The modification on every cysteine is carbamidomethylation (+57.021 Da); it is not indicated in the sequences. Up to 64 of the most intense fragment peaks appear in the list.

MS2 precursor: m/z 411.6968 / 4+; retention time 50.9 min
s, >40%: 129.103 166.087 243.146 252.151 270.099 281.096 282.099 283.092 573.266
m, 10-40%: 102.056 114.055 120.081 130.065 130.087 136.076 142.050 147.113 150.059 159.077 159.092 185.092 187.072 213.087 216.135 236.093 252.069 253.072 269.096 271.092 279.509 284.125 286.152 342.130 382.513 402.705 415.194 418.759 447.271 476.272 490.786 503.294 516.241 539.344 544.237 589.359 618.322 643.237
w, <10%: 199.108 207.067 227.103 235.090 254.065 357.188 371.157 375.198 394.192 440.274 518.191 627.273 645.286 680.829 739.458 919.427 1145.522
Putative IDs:
* PDASKPEDWDERAK, probability 99%
Monoisotopic mass: 1642.7587 Da
Precursor mass error: -0.4 ppm
Matched intensity: 39%
Backbone bonds with an ion: 10 of 13
Protein's organism: Homo sapiens
Measured neutral mass: 1642.758 Da
Stretches of unproven order: P6-E7, E11-A13
Matched peaks:
- 102.056: immonium E
- 129.103: y1-H2O
- 130.087: y1-NH3
- 147.113: y1
- 159.092: immonium W
- 185.092: a2
- 213.087: b2
- 243.146: y4-H2O++
- 252.151: y4++
- 284.125: b3
- 342.130: int(PED)
- 357.188: int(ERA)
- 371.157: b4
- 382.513: y9+++
- 394.192: y6-NH3++
- 402.705: y6++
- 503.294: y4
- 516.241: y13+++
- 573.266: y9++
- 618.322: y5
- 643.237: int(PEDWD)
- 680.829: y11++
- 919.427: y7
- 1145.522: y9

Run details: Organism(s): Homo sapiens. Fragmentation was done with HCD.